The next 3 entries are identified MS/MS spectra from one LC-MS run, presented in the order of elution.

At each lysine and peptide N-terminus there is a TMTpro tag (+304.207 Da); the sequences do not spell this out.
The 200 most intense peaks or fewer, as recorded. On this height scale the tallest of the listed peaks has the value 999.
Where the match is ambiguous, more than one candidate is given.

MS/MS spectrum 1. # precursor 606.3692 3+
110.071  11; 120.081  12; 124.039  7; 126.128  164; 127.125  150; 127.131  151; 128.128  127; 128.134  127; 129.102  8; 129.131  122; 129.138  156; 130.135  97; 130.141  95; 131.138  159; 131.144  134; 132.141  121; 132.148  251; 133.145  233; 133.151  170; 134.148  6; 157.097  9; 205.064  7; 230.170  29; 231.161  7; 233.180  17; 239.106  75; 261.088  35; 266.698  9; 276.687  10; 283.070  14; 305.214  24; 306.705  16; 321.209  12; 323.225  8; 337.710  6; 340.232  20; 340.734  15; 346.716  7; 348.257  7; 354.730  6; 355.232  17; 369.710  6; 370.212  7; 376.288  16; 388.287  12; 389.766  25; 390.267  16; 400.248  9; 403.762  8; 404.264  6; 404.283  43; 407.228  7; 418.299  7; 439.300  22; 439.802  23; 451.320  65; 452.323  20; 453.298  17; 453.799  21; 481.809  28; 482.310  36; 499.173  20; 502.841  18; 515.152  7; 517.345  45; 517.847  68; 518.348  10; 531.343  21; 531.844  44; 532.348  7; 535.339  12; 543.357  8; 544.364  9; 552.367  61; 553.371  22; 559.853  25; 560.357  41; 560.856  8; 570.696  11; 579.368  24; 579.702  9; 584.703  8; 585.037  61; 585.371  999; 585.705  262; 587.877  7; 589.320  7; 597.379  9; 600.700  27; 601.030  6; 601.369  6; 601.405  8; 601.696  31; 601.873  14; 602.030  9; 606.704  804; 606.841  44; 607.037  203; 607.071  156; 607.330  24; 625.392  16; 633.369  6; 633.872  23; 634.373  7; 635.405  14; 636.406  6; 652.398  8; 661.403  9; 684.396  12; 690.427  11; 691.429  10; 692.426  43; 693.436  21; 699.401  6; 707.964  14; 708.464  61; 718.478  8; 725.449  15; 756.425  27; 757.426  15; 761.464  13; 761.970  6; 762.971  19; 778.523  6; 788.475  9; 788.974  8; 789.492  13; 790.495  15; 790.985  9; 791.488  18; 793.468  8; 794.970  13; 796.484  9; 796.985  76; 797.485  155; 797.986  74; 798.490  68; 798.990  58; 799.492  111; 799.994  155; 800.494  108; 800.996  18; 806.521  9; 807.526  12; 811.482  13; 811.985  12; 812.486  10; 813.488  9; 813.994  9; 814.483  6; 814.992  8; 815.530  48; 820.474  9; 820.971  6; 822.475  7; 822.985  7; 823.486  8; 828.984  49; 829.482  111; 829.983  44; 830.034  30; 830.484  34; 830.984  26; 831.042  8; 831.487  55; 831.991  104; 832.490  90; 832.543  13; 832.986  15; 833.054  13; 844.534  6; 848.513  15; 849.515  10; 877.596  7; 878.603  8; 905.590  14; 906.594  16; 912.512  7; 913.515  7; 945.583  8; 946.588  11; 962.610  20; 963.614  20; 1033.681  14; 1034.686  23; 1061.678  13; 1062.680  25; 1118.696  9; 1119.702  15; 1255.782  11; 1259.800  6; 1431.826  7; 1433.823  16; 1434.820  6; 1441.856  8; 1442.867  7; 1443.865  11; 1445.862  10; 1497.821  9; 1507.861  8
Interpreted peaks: 451.320 y(1) +K, 552.367 y(2) +T, 276.687 y(2) 2+, 699.401 y(3) +M[Oxidation], 756.425 y(4) +G, 912.512 y(6) +GV, 231.161 b(1) 2+ +R, 806.521 b(4) +VFV, 403.762 b(4) 2+, 905.590 b(5) +V, 453.298 b(5) 2+, 962.610 b(6) +G, 481.809 b(6) 2+, 1061.678 b(7) +V, 531.343 b(7) 2+, 1118.696 b(8) +G, 559.853 b(8) 2+, 633.369 b(9) 2+ +M[Oxidation], 535.339 y(2)-NH3, 635.405 y(3)-CH4SO, 692.426 y(4)-CH4SO, 369.710 y(4)-H2O 2+, 848.513 y(6)-CH4SO, 543.357 b(2)-NH3, 690.427 b(3)-NH3, 789.492 b(4)-NH3, 945.583 b(6)-NH3, 778.523 a(4), 877.596 a(5), 1033.681 a(7), 585.037 precursor-CH4SO 3+, 600.700 precursor-NH3 3+, 120.081 immonium F, 305.214 whole tag, 126.128 reporter, 127.125 reporter, 127.131 reporter, 128.128 reporter, 128.134 reporter, 129.131 reporter, 129.138 reporter, 130.135 reporter, 130.141 reporter, 131.138 reporter, 131.144 reporter, 132.141 reporter, 132.148 reporter, 133.145 reporter, 133.151 reporter, 134.148 reporter, 404.264 b(4) 2+ isotope, 452.323 y(1) isotope, 553.371 y(2) isotope, 601.030 precursor-NH3 3+ isotope, 601.369 precursor-NH3 3+ 2nd isotope, 636.406 y(3)-CH4SO isotope, 691.429 b(3)-NH3 isotope, 757.426 y(4) isotope, 849.515 y(6)-CH4SO isotope, 878.603 a(5) isotope, 913.515 y(6) isotope, 963.614 b(6) isotope
Likeliest peptide: RVFVVGVGM[Oxidation]TK
Confidence: 90%
Next best: nothing close
Chemical formula: C70[13C]14H143N17[15N]4O20S
Bond coverage: 8 of 10
From protein: Sterol carrier protein 2 (SCP2, P22307)
Protein's organism: Homo sapiens

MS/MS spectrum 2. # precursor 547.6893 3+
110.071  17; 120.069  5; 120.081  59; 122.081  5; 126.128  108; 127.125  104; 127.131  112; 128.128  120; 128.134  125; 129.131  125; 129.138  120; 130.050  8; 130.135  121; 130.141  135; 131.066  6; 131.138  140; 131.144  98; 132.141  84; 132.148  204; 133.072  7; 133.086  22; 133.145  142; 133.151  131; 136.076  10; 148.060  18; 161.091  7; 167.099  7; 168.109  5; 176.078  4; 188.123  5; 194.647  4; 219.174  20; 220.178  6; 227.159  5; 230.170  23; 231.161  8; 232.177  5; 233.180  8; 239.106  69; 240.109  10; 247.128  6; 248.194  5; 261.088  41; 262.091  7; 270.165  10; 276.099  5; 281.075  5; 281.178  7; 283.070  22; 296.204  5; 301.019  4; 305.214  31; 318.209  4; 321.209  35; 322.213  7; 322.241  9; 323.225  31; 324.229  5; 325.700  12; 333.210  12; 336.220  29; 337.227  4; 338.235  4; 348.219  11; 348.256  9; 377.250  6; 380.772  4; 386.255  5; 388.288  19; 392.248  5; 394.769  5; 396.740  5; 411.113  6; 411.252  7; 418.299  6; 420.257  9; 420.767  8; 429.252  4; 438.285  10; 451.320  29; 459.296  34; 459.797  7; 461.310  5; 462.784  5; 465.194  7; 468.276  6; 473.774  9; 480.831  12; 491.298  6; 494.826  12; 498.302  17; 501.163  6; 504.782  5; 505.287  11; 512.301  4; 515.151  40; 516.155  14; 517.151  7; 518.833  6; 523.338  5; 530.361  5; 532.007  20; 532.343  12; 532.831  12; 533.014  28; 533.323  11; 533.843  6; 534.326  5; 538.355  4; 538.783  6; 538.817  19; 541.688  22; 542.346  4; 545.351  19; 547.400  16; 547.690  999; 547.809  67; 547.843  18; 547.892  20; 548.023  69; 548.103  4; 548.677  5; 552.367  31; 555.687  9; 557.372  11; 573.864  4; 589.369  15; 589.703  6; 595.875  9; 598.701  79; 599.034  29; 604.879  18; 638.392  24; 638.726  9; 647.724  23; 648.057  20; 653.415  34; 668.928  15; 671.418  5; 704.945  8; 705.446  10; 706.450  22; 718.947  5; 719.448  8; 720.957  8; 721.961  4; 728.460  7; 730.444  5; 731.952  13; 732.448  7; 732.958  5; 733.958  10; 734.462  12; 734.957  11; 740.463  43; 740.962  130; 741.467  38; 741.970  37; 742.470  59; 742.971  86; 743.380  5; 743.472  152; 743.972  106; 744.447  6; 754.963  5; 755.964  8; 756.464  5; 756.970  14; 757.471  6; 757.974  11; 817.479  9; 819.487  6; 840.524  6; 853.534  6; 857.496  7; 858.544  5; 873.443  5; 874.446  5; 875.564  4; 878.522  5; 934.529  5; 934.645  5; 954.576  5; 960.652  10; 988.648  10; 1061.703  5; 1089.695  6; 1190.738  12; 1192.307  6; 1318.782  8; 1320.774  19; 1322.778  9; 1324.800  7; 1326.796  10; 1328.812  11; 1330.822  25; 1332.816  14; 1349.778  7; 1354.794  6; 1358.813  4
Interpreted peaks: 451.320 y(1) +K, 552.367 y(2) +T, 653.415 y(3) +T, 853.534 y(5) +SI, 954.576 y(6) +T, 231.161 b(1) 2+ +R, 394.769 b(4) 2+ +LLT, 875.564 b(5) +S, 438.285 b(5) 2+, 988.648 b(6) +I, 494.826 b(6) 2+, 1089.695 b(7) +T, 545.351 b(7) 2+, 1190.738 b(8) +T, 595.875 b(8) 2+, 318.209 y(3)-H2O 2+, 557.372 b(2)-NH3, 386.255 b(4)-NH3 2+, 858.544 b(5)-NH3, 960.652 a(6), 1061.703 a(7), 541.688 precursor-H2O 3+, 547.690 precursor 3+, 305.214 whole tag, 126.128 reporter, 127.125 reporter, 127.131 reporter, 128.128 reporter, 128.134 reporter, 129.131 reporter, 129.138 reporter, 130.135 reporter, 130.141 reporter, 131.138 reporter, 131.144 reporter, 132.141 reporter, 132.148 reporter, 133.145 reporter, 133.151 reporter
Likeliest peptide: RLLTSITTK
Confidence: 90%
Next best: nothing close
Chemical formula: C61[13C]14H135N15[15N]4O20
Bond coverage: 7 of 8
From protein: Anillin (ANLN, Q9NQW6)
Protein's organism: Homo sapiens

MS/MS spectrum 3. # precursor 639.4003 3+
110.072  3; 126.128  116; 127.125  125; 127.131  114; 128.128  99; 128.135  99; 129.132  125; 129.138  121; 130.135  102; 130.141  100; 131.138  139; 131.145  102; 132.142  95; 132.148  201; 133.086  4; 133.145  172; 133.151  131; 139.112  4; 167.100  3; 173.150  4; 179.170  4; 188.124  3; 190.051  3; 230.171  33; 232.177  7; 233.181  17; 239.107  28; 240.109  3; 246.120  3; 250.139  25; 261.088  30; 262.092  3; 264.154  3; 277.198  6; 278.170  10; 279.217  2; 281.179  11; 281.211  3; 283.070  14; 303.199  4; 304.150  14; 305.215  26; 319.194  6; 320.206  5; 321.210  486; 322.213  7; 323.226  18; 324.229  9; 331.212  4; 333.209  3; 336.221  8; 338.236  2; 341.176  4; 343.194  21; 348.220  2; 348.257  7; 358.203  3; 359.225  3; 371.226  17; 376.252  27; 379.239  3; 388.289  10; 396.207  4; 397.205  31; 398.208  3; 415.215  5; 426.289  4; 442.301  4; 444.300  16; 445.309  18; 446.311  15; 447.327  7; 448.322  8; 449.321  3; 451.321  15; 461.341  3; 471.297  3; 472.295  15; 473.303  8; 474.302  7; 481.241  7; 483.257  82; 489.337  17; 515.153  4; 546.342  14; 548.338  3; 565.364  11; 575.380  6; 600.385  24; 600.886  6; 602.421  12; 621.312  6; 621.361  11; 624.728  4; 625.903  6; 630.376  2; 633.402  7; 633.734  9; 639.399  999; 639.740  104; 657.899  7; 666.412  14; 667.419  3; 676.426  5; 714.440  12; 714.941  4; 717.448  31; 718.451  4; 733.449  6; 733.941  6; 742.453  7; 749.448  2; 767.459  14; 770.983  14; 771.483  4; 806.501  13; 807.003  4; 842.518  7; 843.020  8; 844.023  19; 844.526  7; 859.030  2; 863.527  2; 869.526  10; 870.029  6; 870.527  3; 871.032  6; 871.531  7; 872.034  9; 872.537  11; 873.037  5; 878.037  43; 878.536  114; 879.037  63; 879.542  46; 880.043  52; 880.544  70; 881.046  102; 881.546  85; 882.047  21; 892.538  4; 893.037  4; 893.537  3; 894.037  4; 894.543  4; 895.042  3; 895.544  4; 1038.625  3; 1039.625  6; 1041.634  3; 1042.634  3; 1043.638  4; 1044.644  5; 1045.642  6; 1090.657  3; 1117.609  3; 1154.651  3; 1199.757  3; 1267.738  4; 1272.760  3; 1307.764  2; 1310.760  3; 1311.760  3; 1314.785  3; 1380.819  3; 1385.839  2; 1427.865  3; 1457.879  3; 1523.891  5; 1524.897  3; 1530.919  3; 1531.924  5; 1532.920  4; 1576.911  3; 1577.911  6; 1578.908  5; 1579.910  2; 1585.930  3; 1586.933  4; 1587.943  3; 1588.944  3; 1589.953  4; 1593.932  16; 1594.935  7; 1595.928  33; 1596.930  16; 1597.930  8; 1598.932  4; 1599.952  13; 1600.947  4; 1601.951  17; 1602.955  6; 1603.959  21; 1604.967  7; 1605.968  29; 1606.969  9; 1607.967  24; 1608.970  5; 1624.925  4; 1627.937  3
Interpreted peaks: 451.321 y(1) +K, 565.364 y(2) +N, 666.412 y(3) +T, 767.459 y(4) +T, 1199.757 y(5) +K, 600.385 y(5) 2+, 1314.785 y(6) +D, 657.899 y(6) 2+, 1427.865 y(7) +L, 714.440 y(7) 2+, 770.983 y(8) 2+ +I, 376.252 b(1) +A, 489.337 b(2) +I, 602.421 b(3) +L, 717.448 b(4) +D, 575.380 b(5) 2+ +K, 625.903 b(6) 2+ +T, 676.426 b(7) 2+ +T, 733.449 b(8) 2+ +N, 548.338 y(2)-NH3, 749.448 y(4)-H2O, 348.257 a(1), 461.341 a(2), 633.402 precursor-H2O 3+, 633.734 precursor-NH3 3+, 305.215 whole tag, 126.128 reporter, 127.125 reporter, 127.131 reporter, 128.128 reporter, 128.135 reporter, 129.132 reporter, 129.138 reporter, 130.135 reporter, 130.141 reporter, 131.138 reporter, 131.145 reporter, 132.142 reporter, 132.148 reporter, 133.145 reporter, 133.151 reporter, 600.886 y(5) 2+ isotope, 667.419 y(3) isotope, 714.941 y(7) 2+ isotope, 718.451 b(4) isotope, 771.483 y(8) 2+ isotope
Likeliest peptide: AILDKTTNK
Confidence: 90%
Next best: nothing close
Chemical formula: C67[13C]21H153N15[15N]6O24
Bond coverage: 8 of 8

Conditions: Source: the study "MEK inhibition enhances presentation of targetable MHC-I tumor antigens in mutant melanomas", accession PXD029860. The sample was sourced from Homo sapiens. Recorded for this sample: strain: IPC-298; material: melanoma cells. Digestion of the proteins employed trypsin. The measurements used Orbitrap Exploris 480 as the mass spectrometer and HCD for fragmentation.